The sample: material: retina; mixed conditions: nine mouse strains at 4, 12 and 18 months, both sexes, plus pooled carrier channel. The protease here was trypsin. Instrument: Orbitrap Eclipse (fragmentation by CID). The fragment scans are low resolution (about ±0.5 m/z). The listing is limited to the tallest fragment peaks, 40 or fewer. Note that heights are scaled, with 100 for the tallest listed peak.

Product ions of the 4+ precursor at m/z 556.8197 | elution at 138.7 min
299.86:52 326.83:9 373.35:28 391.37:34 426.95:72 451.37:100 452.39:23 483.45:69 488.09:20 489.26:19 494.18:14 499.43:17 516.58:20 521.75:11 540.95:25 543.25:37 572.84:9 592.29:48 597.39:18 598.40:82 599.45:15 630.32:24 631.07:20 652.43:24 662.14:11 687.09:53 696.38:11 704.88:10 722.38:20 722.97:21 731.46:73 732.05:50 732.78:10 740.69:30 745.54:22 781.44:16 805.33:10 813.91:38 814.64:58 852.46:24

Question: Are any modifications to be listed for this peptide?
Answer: Yes, it has a TMTpro tag on the N-terminus and a TMTpro tag on K14.

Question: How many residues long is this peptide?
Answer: 14 residues.

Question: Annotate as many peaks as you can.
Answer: y1 +K(+304.21) at 451.37, y2 +F at 598.40, y2²⁺ at 299.86, y3 +F at 745.54, y3²⁺ at 373.35, y7²⁺ at 572.84, y8²⁺ +D at 630.32, y9²⁺ +L at 687.09, y10²⁺ +A at 722.38, b3 +(+304.21)-ALY at 652.43, b4 +E at 781.44, b5 +A at 852.46, b7²⁺ +LD at 540.95, b8²⁺ +L at 597.39, b10²⁺ +QS at 704.88, b11²⁺ +A at 740.69, b12²⁺ +F at 813.91, b11-H2O²⁺ at 731.46, y1 M+1 at 452.39, y2 M+1 at 599.45

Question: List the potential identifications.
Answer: {"(+304.21)-ALYEALDLQSAFFK(+304.21)": "very strong"}

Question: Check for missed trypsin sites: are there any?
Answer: None present.

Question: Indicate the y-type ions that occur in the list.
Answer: y1, y2, y3, y7, y8, y9 and y10.

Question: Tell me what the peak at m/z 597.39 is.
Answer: m/z 597.39 is identified as b8²⁺, representing the first 8 residues (ALYEALDL), charge 2+.

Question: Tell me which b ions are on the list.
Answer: b3, b4, b5, b7, b8, b10, b11 and b12.